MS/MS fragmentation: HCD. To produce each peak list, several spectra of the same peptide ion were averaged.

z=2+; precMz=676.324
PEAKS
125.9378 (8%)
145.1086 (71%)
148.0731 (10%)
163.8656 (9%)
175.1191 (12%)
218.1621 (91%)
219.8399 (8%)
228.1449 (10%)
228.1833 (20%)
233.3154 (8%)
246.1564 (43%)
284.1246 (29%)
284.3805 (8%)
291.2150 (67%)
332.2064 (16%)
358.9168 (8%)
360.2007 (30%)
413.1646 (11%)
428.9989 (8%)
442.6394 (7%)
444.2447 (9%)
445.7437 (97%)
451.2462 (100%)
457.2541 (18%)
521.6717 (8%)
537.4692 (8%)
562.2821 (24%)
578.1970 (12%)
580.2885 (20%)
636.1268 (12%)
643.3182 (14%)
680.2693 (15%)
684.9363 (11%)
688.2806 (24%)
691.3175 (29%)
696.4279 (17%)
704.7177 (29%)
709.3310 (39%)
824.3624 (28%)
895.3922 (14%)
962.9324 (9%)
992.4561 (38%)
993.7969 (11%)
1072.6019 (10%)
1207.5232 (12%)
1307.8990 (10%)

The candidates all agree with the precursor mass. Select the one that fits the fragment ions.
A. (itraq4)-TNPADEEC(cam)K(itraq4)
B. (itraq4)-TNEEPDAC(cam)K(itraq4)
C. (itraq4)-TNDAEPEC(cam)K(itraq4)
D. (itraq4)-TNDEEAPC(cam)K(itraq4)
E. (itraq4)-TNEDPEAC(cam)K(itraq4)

Best fit: A

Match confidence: 99%
Ion assignments:
y1 291.22
y2 451.25
y3 580.29
y4 709.33
y5 824.36
y6 895.39
y7 992.46
b1 246.16
b2 360.20
b3 457.25
b5 643.32
y3-H2O 562.28
y4-H2O 691.32
a1 218.16
a2 332.21
PAD internal 284.12
PADE internal 413.16
intact tag 145.11